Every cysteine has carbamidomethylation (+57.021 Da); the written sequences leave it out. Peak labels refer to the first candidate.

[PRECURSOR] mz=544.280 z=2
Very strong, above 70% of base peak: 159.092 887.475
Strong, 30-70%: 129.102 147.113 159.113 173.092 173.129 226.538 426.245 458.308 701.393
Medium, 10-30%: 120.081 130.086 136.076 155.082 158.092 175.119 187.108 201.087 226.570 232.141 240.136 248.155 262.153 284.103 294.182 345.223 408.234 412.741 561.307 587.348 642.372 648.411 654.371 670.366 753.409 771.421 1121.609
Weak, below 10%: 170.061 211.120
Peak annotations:
- 159.092: imm W
- 887.475: y7
- 701.393: y6
- 173.092: a2
- 458.308: y4
- 587.348: y5
- 201.087: b2
- 232.141: y2
- 345.223: y3
- 175.119: y1
- 294.182: y5++
- 158.092: y1-NH3
Likeliest peptide: AEWNELLGR (prob. 99%)
Mods: none
Elemental formula: C48H74N14O15
Matched intensity: 42%
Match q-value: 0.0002
Observed mass: 1086.545 Da
Order taken from the database: A1-E2

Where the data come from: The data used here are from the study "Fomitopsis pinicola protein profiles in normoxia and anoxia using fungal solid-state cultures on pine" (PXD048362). This one is from Fomitopsis pinicola. Peptides were produced with trypsin as the protease. Spectra were acquired on Orbitrap Exploris 480.